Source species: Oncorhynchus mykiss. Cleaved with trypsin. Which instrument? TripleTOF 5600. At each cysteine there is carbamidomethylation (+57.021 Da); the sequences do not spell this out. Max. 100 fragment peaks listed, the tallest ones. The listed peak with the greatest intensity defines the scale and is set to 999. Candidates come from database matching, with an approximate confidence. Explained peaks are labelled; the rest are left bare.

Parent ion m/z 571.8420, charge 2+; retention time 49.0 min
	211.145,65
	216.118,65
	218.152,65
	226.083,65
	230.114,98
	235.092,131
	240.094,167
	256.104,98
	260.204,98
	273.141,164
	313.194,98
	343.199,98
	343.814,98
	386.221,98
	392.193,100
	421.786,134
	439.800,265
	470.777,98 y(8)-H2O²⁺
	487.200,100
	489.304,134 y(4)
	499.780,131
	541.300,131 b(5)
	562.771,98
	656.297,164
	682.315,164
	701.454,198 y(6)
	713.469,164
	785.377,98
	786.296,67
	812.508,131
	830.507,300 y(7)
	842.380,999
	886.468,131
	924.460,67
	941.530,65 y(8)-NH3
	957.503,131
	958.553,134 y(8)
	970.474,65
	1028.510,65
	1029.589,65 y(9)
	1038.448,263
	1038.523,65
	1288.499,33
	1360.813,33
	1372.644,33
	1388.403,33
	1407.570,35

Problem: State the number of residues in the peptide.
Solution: It contains 10 residues.

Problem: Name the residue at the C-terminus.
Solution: Lysine, written K.

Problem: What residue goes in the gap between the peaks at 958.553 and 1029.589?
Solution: A difference of 71.036 is observed; it matches alanine (A), residue mass 71.037.

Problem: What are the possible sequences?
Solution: LAQEVLTQLK
Confidence: 99%

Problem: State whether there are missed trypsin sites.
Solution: No site was missed.

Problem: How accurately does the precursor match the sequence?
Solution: m/z calculated: 571.8426. Resulting error: -1.1 ppm.